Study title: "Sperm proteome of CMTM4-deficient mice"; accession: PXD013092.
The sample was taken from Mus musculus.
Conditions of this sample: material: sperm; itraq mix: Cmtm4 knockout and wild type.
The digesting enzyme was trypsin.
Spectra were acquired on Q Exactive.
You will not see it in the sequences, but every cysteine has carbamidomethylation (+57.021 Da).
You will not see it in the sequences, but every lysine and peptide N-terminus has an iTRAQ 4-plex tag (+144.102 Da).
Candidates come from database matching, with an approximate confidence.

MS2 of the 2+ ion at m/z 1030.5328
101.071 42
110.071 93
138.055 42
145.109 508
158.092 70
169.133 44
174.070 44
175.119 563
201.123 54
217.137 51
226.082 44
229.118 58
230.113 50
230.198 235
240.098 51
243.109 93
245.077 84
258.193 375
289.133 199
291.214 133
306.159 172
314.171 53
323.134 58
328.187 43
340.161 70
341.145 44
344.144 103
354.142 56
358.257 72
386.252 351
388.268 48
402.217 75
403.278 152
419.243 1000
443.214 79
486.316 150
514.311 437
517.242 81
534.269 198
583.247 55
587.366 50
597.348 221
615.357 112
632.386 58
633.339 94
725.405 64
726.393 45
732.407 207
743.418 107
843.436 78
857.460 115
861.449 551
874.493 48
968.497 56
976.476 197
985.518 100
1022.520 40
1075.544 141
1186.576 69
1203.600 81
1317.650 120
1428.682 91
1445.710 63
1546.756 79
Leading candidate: LQQTQNQVDEVVDIMR
Match probability: 0.99
Close rivals: n/a
Modifications: only the fixed ones; Formula: C83[13C]3H146N25[15N]O30S; Calculated mass: 2059.0490 Da; Precursor error: +1.0 ppm; Share of listed intensity explained: 87%; Backbone bonds with an ion: 15 of 15; Source protein: Vesicle-associated membrane protein 3 (Vamp3, P63024); Protein's organism: Mus musculus; Measured neutral mass: 2059.051 Da
Ions assigned: 101.071: immonium Q; 145.109: cleaved tag; 158.092: y(1)-17; 175.119: y(1); 201.123: internal-EV-28; 229.118: internal-EV; 230.113: internal-QT; 230.198: a(1); 243.109: internal-QN; 245.077: internal-DE; 258.193: b(1); 289.133: y(2)-17; 306.159: y(2); 314.171: internal-VVD; 328.187: internal-EVV; 344.144: internal-VDE; 358.257: a(2); 386.252: b(2); 402.217: y(3)-17; 419.243: y(3); 443.214: internal-VDEV; 486.316: a(3); 514.311: b(3); 517.242: y(4)-17; 534.269: y(4); 587.366: a(4); 597.348: b(4)-18; 615.357: b(4); 633.339: y(5); 725.405: b(5)-18; 726.393: b(5)-17; 732.407: y(6); 743.418: b(5); 843.436: y(7)-18; 857.460: b(6); 861.449: y(7); 968.497: b(7)-17; 976.476: y(8); 985.518: b(7); 1075.544: y(9); 1186.576: y(10)-17; 1203.600: y(10); 1317.650: y(11); 1428.682: y(12)-17; 1445.710: y(12); 1546.756: y(13)